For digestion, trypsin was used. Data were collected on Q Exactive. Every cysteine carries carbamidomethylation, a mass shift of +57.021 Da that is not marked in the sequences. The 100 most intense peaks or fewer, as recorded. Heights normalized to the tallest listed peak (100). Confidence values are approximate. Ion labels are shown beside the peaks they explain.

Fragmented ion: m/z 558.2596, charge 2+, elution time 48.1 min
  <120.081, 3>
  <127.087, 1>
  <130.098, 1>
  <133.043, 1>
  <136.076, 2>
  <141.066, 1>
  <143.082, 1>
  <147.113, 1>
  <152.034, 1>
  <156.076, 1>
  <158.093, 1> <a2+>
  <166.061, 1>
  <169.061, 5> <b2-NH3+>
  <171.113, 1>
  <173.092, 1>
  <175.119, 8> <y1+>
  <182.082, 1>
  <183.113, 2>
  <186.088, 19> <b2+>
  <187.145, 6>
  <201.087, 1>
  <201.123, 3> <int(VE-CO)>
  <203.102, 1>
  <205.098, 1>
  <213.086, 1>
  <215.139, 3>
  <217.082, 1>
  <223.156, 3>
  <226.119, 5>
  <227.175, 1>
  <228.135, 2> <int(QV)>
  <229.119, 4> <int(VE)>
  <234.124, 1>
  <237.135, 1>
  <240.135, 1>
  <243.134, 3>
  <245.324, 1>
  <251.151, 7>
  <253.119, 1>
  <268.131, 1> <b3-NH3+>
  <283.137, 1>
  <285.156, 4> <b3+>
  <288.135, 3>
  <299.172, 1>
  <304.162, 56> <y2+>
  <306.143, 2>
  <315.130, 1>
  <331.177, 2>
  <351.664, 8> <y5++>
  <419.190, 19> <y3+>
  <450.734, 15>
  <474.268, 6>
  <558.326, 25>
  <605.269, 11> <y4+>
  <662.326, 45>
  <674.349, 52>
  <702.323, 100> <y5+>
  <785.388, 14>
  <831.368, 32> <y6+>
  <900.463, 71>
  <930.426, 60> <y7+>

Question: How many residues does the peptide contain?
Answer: 9 residues long.

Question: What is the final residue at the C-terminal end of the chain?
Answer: R (arginine).

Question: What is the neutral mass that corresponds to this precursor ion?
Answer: The m/z less the proton mass (1.00728), all multiplied by 2, is 1114.505 Da.

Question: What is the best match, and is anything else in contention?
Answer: GQVEPWDER
Estimated confidence: 99%
Lower-ranked matches: -

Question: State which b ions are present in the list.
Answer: b2 and b3.